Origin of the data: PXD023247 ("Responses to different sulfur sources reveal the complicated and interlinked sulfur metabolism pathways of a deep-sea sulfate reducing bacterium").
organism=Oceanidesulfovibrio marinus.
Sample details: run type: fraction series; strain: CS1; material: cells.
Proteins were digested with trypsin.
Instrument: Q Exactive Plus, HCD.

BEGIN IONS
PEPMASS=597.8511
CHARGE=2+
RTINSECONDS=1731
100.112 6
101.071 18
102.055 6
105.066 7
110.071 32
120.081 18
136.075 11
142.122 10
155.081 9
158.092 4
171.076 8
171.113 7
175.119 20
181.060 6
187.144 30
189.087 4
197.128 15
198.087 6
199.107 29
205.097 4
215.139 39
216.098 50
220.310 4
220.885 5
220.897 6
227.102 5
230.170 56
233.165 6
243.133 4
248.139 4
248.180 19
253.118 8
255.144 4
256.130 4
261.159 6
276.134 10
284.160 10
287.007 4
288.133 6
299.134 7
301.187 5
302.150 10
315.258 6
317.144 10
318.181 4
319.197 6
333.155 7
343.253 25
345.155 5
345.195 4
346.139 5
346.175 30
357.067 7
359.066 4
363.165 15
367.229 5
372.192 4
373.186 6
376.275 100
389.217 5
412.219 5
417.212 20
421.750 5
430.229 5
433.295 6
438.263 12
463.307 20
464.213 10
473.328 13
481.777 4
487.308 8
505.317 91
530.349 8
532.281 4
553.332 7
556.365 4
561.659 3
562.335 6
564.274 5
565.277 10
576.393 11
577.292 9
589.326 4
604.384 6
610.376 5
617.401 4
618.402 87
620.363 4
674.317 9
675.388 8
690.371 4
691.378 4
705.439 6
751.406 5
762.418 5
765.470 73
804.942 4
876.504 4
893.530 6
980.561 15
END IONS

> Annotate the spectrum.
| m/z | ion |
|---|---|
| 376.28 | y1 |
| 505.32 | y2 |
| 618.40 | y3 |
| 765.47 | y4 |
| 230.17 | cleaved tag |
| 216.10 | int(SQ) |
| 215.14 | b2 |
| 187.14 | a2 |
| 120.08 | Imm-F |
| 101.07 | Imm-Q |
| 363.17 | int(SQF) |
| 980.56 | y6 |
| 197.13 | b2-18 |
| 438.26 | y5-18(2+) |
| 284.16 | b3-18 |
| 317.14 | int(TSQ) |
| 464.21 | int(TSQF) |
| 276.13 | int(QF) |
| 577.29 | b5 |
| 487.31 | y2-18 |
| 171.08 | int(TS-18) |
| 299.13 | int(TSQ-18) |
| 261.16 | int(FL) |
| 102.06 | Imm-E |
| 893.53 | y5 |
| 233.17 | int(FL-28) |
| 198.09 | int(SQ-18) |
| 430.23 | b4 |
| 412.22 | b4-18 |
| 345.16 | int(SQF-18) |
| 389.22 | int(QFL) |
| 248.14 | int(QF-28) |
| 481.78 | y6-18(2+) |
| 243.13 | int(LE) |
| 189.09 | int(TS) |
| 876.50 | y5-17 |

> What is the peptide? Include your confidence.
ITSQFLEK(+229.16) (prob. 99%)